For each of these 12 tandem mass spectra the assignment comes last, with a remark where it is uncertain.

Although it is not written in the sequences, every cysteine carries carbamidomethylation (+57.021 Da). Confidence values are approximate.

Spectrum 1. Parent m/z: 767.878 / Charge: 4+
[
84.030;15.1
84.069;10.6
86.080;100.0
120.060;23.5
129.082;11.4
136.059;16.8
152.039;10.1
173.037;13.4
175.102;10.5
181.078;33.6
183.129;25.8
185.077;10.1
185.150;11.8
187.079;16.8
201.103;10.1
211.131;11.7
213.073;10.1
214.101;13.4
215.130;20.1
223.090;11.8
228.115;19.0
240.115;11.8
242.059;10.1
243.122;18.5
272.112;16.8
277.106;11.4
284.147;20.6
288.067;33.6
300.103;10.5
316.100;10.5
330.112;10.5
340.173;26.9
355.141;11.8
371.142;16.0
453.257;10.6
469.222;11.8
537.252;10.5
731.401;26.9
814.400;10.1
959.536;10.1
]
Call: unassigned

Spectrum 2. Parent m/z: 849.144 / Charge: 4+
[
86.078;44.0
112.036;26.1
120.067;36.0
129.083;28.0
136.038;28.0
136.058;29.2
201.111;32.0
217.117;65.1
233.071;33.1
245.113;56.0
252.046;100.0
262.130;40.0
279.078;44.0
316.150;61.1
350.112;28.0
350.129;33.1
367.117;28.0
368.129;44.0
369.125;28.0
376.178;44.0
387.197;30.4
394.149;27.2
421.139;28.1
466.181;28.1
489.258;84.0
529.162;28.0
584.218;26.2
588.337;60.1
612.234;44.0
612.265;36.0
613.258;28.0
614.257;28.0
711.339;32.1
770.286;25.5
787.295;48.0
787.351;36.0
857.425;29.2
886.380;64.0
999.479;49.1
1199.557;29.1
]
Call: none found

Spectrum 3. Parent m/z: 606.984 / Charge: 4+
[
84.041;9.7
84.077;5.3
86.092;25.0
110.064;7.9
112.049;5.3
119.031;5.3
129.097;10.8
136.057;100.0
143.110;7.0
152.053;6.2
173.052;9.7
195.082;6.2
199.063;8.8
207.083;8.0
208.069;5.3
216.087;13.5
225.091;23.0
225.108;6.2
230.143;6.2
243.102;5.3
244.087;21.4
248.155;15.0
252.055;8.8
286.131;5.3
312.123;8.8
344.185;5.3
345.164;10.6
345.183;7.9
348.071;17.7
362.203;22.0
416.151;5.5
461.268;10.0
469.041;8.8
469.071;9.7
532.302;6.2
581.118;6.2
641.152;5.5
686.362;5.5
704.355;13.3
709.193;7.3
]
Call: none found

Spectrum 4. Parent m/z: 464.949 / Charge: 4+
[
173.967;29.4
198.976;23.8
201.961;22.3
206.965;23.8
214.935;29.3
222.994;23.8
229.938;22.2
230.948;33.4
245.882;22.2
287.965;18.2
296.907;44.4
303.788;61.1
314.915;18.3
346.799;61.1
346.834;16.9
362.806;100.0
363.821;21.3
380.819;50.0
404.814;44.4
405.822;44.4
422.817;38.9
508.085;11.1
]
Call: unknown

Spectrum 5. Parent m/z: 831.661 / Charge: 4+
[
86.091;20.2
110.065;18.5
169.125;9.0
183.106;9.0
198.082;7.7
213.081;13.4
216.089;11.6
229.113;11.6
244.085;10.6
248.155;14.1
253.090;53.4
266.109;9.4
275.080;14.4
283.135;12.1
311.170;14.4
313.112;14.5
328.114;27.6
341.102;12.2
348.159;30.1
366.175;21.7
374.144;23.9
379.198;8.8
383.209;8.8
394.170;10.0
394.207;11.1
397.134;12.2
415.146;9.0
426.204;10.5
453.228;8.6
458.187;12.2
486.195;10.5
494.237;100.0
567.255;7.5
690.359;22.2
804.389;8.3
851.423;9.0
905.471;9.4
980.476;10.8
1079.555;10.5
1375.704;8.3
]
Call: unassigned

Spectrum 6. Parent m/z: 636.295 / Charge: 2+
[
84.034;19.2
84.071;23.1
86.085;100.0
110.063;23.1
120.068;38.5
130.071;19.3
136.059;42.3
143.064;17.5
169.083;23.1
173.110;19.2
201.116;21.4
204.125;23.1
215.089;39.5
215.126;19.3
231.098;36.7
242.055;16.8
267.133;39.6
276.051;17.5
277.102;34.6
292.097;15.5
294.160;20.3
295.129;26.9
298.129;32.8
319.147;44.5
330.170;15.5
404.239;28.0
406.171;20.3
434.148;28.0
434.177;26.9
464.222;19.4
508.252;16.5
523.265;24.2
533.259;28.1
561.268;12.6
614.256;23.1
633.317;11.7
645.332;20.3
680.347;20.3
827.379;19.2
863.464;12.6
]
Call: unknown

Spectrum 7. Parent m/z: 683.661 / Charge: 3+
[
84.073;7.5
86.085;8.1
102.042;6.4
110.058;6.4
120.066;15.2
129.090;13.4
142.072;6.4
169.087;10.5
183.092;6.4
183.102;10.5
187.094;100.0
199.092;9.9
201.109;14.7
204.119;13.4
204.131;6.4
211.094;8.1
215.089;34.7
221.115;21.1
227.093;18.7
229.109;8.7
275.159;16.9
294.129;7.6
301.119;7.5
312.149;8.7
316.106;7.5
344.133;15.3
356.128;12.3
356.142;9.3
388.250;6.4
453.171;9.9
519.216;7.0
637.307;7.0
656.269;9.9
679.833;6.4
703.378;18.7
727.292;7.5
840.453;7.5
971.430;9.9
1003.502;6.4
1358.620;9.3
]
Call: unidentified

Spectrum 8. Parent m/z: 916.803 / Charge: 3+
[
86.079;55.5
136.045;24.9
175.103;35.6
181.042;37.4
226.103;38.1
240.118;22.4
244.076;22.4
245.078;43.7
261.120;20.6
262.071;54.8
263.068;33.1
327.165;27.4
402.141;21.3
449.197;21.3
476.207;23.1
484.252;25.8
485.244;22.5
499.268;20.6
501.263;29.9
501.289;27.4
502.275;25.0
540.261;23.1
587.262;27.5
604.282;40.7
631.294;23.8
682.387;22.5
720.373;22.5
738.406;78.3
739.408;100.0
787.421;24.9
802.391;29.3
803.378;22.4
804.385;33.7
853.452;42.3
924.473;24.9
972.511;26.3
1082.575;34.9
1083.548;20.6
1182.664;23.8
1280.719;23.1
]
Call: no peptide assigned

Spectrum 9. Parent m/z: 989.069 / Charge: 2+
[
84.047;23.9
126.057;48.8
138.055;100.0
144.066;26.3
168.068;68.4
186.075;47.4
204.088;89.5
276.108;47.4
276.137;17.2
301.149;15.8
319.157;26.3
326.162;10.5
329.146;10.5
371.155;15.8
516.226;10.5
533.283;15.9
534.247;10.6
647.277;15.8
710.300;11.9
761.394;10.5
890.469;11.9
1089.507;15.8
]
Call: no reliable match

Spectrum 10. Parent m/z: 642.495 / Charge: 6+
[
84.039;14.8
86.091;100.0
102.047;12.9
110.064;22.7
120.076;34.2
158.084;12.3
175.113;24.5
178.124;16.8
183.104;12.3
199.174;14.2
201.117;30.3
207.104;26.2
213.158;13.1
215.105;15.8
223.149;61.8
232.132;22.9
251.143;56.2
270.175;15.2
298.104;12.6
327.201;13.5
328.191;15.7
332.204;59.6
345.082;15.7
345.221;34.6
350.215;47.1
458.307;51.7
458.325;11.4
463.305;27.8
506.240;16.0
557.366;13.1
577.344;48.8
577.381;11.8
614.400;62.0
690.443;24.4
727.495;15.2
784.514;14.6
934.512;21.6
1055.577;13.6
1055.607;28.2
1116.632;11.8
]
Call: VTQSLEKDDIRHIVLNLEDLSFMDS[Phospho]SGLGVILGR
Confidence: very low, 25%
Close rivals: VTQSLEKDDIRHIVLNLEDLSFMDSS[Phospho]GLGVILGR (very low, 20%); VTQS[Phospho]LEKDDIRHIVLNLEDLSFMDSSGLGVILGR (very low, 10%); VT[Phospho]QSLEKDDIRHIVLNLEDLSFMDSSGLGVILGR (very low, 5%)
Assignments (top candidate):
m/z 345.221: y3
m/z 458.307: y4
m/z 557.366: y5
m/z 614.400: y6
m/z 727.495: y7
m/z 784.514: y8
m/z 1055.577: y11-H3PO4

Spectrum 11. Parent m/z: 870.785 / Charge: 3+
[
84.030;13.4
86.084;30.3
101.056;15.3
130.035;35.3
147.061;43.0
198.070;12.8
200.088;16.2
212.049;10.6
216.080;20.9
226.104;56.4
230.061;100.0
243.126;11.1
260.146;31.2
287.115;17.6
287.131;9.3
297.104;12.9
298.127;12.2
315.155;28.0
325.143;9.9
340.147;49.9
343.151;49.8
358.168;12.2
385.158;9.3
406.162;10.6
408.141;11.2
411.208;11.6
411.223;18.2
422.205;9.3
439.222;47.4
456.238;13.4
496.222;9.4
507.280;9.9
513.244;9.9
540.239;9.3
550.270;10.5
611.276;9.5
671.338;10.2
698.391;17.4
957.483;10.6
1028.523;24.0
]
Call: no confident match

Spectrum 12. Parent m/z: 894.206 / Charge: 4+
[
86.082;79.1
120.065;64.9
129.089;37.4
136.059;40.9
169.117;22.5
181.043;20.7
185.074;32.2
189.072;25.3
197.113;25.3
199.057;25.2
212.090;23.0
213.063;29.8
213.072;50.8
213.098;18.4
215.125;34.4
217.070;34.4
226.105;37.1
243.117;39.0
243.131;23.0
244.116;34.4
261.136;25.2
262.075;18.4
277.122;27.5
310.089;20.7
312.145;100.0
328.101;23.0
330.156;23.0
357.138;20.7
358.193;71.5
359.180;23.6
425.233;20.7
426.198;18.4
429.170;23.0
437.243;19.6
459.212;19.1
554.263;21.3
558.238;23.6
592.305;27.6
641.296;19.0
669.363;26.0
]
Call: no reliable match

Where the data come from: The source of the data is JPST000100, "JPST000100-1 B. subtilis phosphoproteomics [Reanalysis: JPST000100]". The sample analysed here came from Bacillus subtilis. Proteins were digested with trypsin. The measurements were made on TripleTOF 5600.